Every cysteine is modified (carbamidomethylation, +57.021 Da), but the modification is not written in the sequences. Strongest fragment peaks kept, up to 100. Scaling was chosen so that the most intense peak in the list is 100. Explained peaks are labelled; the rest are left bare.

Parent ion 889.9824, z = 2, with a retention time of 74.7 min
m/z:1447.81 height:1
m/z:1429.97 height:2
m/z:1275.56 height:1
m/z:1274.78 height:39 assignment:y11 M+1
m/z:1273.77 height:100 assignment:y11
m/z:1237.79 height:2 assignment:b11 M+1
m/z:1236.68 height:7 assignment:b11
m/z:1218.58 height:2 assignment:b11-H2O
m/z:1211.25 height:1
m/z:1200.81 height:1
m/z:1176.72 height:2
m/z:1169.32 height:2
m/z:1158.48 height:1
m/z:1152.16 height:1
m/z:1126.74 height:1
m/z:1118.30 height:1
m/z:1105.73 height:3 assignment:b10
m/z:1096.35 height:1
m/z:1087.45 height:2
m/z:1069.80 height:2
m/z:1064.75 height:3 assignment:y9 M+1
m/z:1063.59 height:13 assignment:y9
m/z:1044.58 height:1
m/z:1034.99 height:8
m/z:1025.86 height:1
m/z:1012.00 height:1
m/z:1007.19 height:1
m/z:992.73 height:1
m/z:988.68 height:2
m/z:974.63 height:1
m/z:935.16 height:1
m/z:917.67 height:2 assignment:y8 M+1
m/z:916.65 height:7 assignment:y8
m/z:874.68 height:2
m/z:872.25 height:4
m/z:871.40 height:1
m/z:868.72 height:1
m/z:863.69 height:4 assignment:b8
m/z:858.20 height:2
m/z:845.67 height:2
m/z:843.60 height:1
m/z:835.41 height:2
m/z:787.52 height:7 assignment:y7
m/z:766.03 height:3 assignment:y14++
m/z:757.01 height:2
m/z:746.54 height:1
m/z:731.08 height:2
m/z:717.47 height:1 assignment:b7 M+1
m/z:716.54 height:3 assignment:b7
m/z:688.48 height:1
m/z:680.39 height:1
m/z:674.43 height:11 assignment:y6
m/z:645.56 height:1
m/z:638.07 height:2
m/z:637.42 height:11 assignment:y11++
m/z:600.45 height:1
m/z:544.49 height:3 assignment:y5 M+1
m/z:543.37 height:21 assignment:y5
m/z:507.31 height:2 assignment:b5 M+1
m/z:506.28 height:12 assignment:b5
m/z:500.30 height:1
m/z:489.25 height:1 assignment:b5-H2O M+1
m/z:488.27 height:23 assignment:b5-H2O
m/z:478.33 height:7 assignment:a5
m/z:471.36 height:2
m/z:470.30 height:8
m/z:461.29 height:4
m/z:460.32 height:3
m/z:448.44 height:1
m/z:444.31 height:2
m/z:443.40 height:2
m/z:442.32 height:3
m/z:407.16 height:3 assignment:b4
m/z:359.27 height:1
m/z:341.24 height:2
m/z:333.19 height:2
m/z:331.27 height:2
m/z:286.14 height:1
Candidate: FTTGVPLFEIMPISAR - 99%
PTMs: none
Mass error: +3.7 ppm
Share of listed intensity explained: 75%
Bond coverage: 8 of 15
Precursor neutral mass: 1777.950 Da
Residues the ladder does not order: F1-T2, T3-G4, P6-L7, P12-R16

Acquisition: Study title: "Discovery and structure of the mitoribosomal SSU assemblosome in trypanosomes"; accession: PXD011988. In terms of species, the sample is from Trypanosoma brucei brucei TREU927. Cleaved with trypsin. Which instrument? LTQ Orbitrap Elite. Fragment masses are of low resolution, good to about 0.5 m/z.